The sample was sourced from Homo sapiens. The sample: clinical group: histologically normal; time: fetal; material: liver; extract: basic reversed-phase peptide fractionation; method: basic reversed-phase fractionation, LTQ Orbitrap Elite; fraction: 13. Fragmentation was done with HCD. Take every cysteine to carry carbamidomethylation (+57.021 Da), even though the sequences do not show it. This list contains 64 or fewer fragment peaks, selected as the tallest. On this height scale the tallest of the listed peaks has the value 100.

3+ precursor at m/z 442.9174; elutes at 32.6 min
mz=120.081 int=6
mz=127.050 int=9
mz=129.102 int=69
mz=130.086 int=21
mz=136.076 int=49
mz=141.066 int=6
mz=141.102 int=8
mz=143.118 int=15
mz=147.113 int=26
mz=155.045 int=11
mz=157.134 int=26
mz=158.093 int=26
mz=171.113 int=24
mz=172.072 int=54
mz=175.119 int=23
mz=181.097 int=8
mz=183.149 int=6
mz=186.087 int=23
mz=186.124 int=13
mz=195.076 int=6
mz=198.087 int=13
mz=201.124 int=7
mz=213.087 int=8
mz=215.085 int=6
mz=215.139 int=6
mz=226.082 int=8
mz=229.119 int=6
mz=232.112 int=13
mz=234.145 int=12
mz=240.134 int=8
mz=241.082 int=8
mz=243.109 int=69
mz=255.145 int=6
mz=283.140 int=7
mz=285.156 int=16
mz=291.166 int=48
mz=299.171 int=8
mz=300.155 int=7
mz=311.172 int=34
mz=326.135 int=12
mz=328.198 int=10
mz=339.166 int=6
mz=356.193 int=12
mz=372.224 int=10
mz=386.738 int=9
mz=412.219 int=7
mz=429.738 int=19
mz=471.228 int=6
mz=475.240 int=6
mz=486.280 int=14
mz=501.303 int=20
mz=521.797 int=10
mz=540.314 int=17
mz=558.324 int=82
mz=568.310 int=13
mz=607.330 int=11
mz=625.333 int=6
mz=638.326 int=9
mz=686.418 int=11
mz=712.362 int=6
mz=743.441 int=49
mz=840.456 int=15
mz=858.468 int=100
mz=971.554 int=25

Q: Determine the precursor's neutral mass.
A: Mass (neutral) 1325.730 Da, computed as (m/z − 1.00728) × 3.

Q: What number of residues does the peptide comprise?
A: 14 residues long.

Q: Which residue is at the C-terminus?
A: K (lysine).

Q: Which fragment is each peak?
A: 147.113 -> y1 +K | 234.145 -> y2 +S | 291.166 -> y3 +G | 501.303 -> y5 +PI | 558.324 -> y6 +G | 686.418 -> y7 +K | 743.441 -> y8 +G | 372.224 -> y8^2 | 858.468 -> y9 +D | 429.738 -> y9^2 | 971.554 -> y10 +I | 486.280 -> y10^2 | 521.797 -> y11^2 +A | 607.330 -> y13^2 +GN | 171.113 -> b2 +LG | 285.156 -> b3 +N | 356.193 -> b4 +A | 129.102 -> y1-18 | 130.086 -> y1-17 | 540.314 -> y6-18 | 840.456 -> y9-18 | 339.166 -> b4-17 | 143.118 -> a2 | 328.198 -> a4 | 158.093 -> internal-NA-28 | 172.072 -> internal-GN | 186.087 -> internal-NA | 186.124 -> internal-GK | 201.124 -> internal-ID-28 | 229.119 -> internal-ID | 243.109 -> internal-GNA | 299.171 -> internal-NAI | 300.155 -> internal-AID

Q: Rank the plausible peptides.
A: LGNAIDGKGPIGSK, 0.99

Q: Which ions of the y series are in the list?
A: y1, y2, y3, y5, y6, y7, y8, y9, y10, y11 and y13.

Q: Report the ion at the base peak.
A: The identity of the m/z 858.468 peak is y9: the last 9 residues (DGKGPIGSK), charge 1+.

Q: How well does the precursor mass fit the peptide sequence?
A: The deviation from the calculated m/z of 442.9174 is 0.0 ppm.

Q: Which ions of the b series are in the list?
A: b2, b3 and b4.